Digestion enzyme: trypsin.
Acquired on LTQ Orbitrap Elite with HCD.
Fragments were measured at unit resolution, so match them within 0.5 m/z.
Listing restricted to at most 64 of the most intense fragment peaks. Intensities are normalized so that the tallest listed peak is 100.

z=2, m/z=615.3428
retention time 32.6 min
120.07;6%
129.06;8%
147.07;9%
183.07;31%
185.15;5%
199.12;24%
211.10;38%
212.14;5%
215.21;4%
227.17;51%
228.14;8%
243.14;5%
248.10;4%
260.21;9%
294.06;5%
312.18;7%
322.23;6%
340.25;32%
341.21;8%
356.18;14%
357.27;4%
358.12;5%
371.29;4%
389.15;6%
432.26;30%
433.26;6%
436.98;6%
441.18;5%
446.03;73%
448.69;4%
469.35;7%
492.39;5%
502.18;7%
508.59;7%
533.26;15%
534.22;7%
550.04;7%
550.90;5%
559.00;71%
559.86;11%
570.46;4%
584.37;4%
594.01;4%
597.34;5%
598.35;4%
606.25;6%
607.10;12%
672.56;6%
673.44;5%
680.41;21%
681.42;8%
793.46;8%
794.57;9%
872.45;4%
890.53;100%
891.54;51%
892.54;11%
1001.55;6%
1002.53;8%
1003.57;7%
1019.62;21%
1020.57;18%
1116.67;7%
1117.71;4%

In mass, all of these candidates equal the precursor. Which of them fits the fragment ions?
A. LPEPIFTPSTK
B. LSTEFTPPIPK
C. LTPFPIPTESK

Candidate A: LPEPIFTPSTK. b and y ions matched to peaks: 15 for A, 5 for B and 6 for C.

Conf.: 0.99
Annotated peaks: y8 (890.53); y8²⁺ (446.03); y10²⁺ (559.00); y8 13C (891.54); b2 (211.10); b3 (340.25); a2 (183.07); y4 (432.26); y9 (1019.62); y6 (680.41); y9 13C (1020.57); y5 (533.26); y1 (147.07); y7 (793.46); y9-NH3 (1002.53); y1-H2O (129.06); y6 13C (681.42); y10 (1116.67); a3 (312.18); y5 13C (534.22); F immonium (120.07); b3-H2O (322.23); y9-H2O (1001.55); y4 13C (433.26); y8-H2O (872.45); y2 (248.10); y10 13C (1117.71)